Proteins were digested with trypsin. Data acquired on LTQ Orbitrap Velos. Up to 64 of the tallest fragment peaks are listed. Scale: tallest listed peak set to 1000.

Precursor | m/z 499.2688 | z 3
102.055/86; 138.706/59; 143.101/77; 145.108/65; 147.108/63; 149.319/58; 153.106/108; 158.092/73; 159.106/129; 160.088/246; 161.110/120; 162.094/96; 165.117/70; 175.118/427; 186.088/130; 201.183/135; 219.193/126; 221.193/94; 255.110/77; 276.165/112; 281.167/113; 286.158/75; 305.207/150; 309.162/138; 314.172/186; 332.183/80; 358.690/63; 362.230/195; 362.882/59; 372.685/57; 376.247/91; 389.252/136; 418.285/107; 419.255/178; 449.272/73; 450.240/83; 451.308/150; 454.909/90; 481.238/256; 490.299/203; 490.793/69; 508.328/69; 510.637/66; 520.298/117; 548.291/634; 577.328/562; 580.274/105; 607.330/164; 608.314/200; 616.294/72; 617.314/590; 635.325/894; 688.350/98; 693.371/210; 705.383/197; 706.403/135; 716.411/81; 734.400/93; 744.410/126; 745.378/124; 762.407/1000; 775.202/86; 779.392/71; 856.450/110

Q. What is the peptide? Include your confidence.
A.
1. [iTRAQ8plex]-GGESVGQSTLTR (prob. 99%)

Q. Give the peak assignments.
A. 762.407 = y7; 635.325 = b4; 548.291 = b3; 617.314 = b4-H2O; 577.328 = y5; 175.118 = y1; 490.299 = y4; 705.383 = y6; 362.230 = b1; 419.255 = b2; 607.330 = a4; 389.252 = y3; 706.403 = a5; 186.088 = internal GQ; 744.410 = y7-H2O; 745.378 = y7-NH3; 520.298 = a3; 276.165 = y2; 688.350 = y6-NH3; 734.400 = b5; 102.055 = E immonium; 158.092 = y1-NH3

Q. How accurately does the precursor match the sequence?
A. Theory gives m/z 499.2721; the error is then -6.6 ppm.